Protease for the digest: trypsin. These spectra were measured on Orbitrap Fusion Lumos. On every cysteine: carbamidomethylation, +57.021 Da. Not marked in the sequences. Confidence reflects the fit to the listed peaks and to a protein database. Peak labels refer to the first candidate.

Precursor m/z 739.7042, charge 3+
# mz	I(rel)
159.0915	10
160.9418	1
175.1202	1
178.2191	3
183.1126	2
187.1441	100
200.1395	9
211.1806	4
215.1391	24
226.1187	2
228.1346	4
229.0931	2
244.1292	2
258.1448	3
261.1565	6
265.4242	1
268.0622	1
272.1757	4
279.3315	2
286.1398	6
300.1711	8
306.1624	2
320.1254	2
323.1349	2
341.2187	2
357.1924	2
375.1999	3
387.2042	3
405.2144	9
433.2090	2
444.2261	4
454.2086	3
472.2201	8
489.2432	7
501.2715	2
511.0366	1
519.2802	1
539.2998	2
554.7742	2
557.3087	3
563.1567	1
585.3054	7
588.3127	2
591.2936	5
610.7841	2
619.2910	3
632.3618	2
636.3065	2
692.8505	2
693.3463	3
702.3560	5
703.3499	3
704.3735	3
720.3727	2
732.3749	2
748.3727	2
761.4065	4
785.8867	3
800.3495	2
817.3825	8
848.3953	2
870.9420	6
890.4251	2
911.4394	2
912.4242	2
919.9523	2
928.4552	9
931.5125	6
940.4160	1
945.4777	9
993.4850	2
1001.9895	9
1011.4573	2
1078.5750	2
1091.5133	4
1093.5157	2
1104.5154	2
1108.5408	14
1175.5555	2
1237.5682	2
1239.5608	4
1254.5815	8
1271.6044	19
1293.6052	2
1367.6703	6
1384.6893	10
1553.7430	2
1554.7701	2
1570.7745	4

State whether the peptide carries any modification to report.
No modification to report.

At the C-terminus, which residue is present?
K (lysine).

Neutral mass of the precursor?
2216.091 Da, the result of (m/z minus 1.00728) times 3.

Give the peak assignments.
[(261.1565, "y2"), (375.1999, "y3"), (489.2432, "y4"), (588.3127, "y5"), (702.3560, "y6"), (817.3825, "y7"), (945.4777, "y8"), (1108.5408, "y9"), (554.7742, "y9++"), (1271.6044, "y10"), (636.3065, "y10++"), (1384.6893, "y11"), (692.8505, "y11++"), (1570.7745, "y12"), (785.8867, "y12++"), (870.9420, "y14++"), (928.4552, "y15++"), (1001.9895, "y16++"), (215.1391, "b2"), (244.1292, "y2-NH3"), (472.2201, "y4-NH3"), (800.3495, "y7-NH3"), (1091.5133, "y9-NH3"), (1254.5815, "y10-NH3"), (1367.6703, "y11-NH3"), (1553.7430, "y12-NH3"), (993.4850, "y16-NH3++"), (187.1441, "a2"), (229.0931, "internal NN"), (272.1757, "internal LW-CO"), (286.1398, "internal DGL"), (300.1711, "internal LW"), (320.1254, "internal FDG"), (357.1924, "internal GLW"), (433.2090, "internal LFDG"), (159.0915, "imm(W)"), (693.3463, "y11++ M+1")]

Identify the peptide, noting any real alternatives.
TLFDGLWLYYKDNVNNNK
Confidence: high

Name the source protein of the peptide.
cellulase (Fjoh_1022, A5FL64), residues 92 to 109.

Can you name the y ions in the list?
y2, y3, y4, y5, y6, y7, y8, y9, y10, y11, y12, y14, y15 and y16.

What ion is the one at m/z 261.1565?
m/z 261.1565 is labelled y2, which refers to the last 2 residues (NK), charge 1+.